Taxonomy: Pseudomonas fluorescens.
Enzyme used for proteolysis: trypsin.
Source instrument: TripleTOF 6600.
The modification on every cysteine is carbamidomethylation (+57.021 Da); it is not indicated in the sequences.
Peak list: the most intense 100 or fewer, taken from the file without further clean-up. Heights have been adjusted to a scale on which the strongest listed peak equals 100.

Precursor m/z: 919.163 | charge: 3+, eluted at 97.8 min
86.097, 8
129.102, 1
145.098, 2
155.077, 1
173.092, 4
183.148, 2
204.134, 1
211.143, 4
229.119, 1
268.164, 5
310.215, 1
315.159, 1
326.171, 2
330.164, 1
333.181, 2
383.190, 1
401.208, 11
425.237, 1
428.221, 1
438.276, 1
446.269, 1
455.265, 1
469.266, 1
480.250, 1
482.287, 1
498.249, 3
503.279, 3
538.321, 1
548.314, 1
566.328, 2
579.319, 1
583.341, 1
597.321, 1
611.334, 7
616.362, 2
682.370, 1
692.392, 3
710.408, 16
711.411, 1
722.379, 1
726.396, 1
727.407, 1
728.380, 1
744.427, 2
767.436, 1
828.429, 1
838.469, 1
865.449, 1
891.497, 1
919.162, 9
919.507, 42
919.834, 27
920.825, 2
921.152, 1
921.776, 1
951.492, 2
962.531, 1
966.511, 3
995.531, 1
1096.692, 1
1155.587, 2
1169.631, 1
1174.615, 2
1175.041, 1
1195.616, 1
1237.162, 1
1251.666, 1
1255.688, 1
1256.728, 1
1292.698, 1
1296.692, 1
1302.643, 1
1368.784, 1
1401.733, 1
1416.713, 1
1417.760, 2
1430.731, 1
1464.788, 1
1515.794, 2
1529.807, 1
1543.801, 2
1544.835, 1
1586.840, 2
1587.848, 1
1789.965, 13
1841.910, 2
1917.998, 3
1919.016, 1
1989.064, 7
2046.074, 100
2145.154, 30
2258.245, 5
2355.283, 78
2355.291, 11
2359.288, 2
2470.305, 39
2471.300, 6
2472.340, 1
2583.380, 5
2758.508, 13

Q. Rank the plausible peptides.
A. ATIDPLVGAQPFQGRELAFQLGLEGK (99%)

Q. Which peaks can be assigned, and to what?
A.
mz,ion
86.10,imm L/I
129.10,y1-H2O
145.10,a2
173.09,b2
183.15,int PL-CO
204.13,y2
211.14,int PL
229.12,int ID
268.16,b3-H2O
310.22,int PLV
326.17,int IDP
330.16,int TID
333.18,y3
383.19,b4-H2O
401.21,b4
425.24,int DPLV
446.27,y4
480.25,b5-H2O
498.25,b5
503.28,y5
538.32,y10²⁺
566.33,int PLVGAQ
583.34,a6
611.33,b6
616.36,y6
692.39,b7-H2O
710.41,b7
711.41,b7+i
727.41,y7-NH3
744.43,y7
767.44,b8
838.47,b9
891.50,y8
919.16,precursor³⁺
962.53,y9
966.51,b10
1169.63,y22-NH3²⁺
1296.69,b25-NH3²⁺
1417.76,y13
1789.97,y16
1918.00,y17
1919.02,y17+i
1989.06,y18
2046.07,y19
2145.15,y20
2258.25,y21
2355.28,y22
2470.31,y23
2471.30,y23+i
2583.38,y24

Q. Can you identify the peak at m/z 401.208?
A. m/z 401.208 is identified as b4, representing the first 4 residues (ATID), charge 1+.